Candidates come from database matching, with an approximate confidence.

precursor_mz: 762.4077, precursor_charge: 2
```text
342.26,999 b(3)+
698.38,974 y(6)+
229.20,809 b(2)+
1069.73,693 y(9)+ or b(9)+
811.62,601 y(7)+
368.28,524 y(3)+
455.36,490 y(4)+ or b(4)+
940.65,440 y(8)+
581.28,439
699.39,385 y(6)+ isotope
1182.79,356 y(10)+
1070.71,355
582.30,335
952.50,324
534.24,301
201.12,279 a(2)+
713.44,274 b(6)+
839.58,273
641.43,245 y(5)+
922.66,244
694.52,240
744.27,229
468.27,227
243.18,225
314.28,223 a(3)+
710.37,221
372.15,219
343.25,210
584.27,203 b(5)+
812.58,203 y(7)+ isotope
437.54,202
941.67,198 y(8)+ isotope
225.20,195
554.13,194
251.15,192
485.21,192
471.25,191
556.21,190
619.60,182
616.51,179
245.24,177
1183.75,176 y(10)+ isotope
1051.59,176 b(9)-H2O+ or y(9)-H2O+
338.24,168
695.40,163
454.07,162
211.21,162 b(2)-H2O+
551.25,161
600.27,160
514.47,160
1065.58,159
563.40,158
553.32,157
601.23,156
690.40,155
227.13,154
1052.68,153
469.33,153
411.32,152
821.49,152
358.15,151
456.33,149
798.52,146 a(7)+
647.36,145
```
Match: LDLLEEIGWSHLV 99%
Precursor error: -1.5 ppm
Peptide ends: one end was not made by the enzyme
Residues the ladder does not order: L1-D2, L4-E5, W9-S10, H11-V13

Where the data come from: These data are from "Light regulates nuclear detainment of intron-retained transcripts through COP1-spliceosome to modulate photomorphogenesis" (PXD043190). The sample originates from Arabidopsis thaliana. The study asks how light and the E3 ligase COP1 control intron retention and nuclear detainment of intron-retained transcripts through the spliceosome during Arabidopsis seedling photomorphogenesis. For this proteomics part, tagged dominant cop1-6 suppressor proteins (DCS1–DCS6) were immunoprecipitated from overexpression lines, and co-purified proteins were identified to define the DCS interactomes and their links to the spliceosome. Conditions of this sample: genotype: DCS4 overexpression (Flag tag); treatment: immunoprecipitation bait DCS4 (Flag tag). The protease used was trypsin. Instrument: Orbitrap Fusion, HCD. MS2 resolution: low (0.5 m/z tolerance).